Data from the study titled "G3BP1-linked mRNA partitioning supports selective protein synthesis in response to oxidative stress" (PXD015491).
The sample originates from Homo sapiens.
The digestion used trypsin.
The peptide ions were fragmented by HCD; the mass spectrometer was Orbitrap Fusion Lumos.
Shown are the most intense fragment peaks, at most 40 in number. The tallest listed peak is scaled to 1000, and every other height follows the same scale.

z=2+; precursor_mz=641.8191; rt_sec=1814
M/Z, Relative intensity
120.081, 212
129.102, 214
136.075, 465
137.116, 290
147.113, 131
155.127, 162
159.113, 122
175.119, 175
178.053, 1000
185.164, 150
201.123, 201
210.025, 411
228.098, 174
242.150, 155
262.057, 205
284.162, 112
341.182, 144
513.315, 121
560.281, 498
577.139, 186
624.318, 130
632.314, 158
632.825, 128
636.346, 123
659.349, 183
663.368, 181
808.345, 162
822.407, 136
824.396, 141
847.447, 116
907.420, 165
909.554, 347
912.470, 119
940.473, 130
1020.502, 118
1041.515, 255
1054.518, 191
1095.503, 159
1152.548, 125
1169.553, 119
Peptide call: LDNGGYYITTR[Label:13C(6)15N(4)], probability 80%
Observed mass: 1281.624 Da
Peak labels: imm. Y (136.075) | a_2 (201.123) | y_9 (1054.518) | y_5 (663.368) | y_8 (940.473) | p-H2O++ (632.825) | y_10 (1169.553)